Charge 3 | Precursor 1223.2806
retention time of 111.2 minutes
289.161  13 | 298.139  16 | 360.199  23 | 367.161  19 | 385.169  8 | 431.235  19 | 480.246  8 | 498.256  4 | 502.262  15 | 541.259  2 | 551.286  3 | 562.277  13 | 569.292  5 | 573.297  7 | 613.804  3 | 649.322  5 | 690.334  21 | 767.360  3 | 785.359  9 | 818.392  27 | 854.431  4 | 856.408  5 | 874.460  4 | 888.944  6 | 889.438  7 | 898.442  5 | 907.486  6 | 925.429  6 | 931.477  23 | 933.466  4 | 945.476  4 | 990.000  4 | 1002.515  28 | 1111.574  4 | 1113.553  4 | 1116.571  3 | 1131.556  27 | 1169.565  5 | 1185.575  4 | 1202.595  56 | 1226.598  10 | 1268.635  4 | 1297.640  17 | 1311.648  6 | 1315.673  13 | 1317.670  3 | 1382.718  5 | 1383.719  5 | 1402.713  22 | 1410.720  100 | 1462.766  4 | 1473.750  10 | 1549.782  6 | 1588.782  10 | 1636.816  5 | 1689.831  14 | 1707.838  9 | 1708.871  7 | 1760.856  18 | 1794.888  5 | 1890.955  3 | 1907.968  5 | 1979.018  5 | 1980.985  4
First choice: VGAVMLAQHGFDALPEASIATDASIAEALQQMAANR (prob. 0.99)
PTMs: none | Calculated mass: 3666.8134 Da | Mass error: +1.8 ppm | Explained intensity: 82% | Bonds covered: 24 of 35 | Precursor neutral mass: 3666.820 Da | Residues the ladder does not order: V1-H9, G10-F11, P15-E16, N35-R36
Peak assignments: b14 at 1410.720; y11 at 1202.595; y9 at 1002.515; y7 at 818.392; y10 at 1131.556; y8 at 931.477; y3 at 360.199; y13 at 1402.713; y6 at 690.334; y4 at 431.235; y17 at 1760.856; b13 at 1297.640; int. PEA at 298.139; y16 at 1689.831; y12 at 1315.673; y5 at 562.277; y2 at 289.161; y14 at 1473.750; b12 at 1226.598; y15 at 1588.782; b17 at 1707.838; int. PEAS at 385.169; b18-17(2+) at 889.438; b9 at 907.486; b18-18(2+) at 888.944; a14 M+1 at 1383.719; b19 at 1907.968; b16 at 1636.816; b18 at 1794.888; a14 at 1382.718; int. PEASIA at 569.292; b13(2+) at 649.322; b20 at 1979.018; int. PEASI at 498.256; y11-17 at 1185.575; b20(2+) at 990.000; y10-18 at 1113.553; b11 at 1111.574; b19-18(2+) at 945.476; b17(2+) at 854.431; b12(2+) at 613.804; b19-17 at 1890.955

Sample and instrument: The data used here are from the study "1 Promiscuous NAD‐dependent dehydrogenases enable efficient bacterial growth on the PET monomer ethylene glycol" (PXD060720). Sample species: Paracoccus denitrificans SD1. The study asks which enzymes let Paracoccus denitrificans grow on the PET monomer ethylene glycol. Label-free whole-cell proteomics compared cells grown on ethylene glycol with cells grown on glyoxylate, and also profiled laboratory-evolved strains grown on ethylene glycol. Cell pellets lysed in detergent with heat and sonication, reduced (TCEP), alkylated (iodoacetamide), SP3 cleanup and tryptic digest, C18 desalting; nanoLC C18 reversed-phase, Orbitrap, data-independent acquisition. Experimental condition: material: cells. Proteolysis was carried out with trypsin. Which instrument and fragmentation? Orbitrap Exploris 480 and HCD.